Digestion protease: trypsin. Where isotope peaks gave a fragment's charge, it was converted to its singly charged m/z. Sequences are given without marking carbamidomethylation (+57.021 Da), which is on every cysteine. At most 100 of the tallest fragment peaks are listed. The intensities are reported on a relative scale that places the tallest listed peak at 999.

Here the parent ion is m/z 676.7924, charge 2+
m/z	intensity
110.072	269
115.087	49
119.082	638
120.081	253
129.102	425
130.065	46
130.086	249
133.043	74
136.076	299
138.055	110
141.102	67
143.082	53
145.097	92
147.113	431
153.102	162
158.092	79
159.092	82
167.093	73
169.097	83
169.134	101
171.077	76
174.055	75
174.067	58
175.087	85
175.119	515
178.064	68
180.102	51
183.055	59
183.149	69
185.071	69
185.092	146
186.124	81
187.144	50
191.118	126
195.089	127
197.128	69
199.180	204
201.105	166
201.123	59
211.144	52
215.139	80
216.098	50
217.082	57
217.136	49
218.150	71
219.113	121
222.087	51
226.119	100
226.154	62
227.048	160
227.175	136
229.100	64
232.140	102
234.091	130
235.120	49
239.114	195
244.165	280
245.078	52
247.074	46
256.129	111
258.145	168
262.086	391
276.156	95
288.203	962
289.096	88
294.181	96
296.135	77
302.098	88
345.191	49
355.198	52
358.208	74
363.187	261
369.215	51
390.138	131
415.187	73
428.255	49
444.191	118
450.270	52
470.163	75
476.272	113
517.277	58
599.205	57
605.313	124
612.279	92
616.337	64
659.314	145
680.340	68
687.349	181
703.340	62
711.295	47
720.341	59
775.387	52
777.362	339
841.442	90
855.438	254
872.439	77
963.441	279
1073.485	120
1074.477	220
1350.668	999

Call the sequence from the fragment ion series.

The neutral mass calculated from the precursor m/z 676.7924 and charge 2+ is 1351.570 Da.

y ions: C-terminus first, starting mass water plus a proton (19.018):
y1 147.113: +128.095 = K
y2 276.156: +129.043 = E
y3 363.187: +87.031 = S
y4 476.272: +113.085 = L/I
y5 605.313: +129.041 = E
y6 720.341: +115.028 = D
y7 777.362: +57.021 = G
y8 963.441: +186.079 = W
Last y ion to MH+: 389.14 = a gap, left open

Combined: [gap 389.14]WGDELSEK. These steps give only the mass of each gap. Leu and Ile weigh the same, so both are written L.

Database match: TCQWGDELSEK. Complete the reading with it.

389.14 = TC[Carbamidomethyl]Q (calculated 389.137)
The peptide's calculated mass is 1351.571 Da.

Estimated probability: 0.99
Peaks accounted for: {"129.102": "y1-H2O+", "130.086": "y1-NH3+", "133.043": "imm(C(cam))", "147.113": "y1+", "159.092": "imm(W)", "234.091": "a2+", "258.145": "y2-H2O+", "262.086": "b2+", "276.156": "y2+", "302.098": "int GDE", "363.187": "y3+", "476.272": "y4+", "605.313": "y5+", "720.341": "y6+", "777.362": "y7+", "963.441": "y8+", "1073.485": "y9-H2O+", "1074.477": "y9-NH3+"}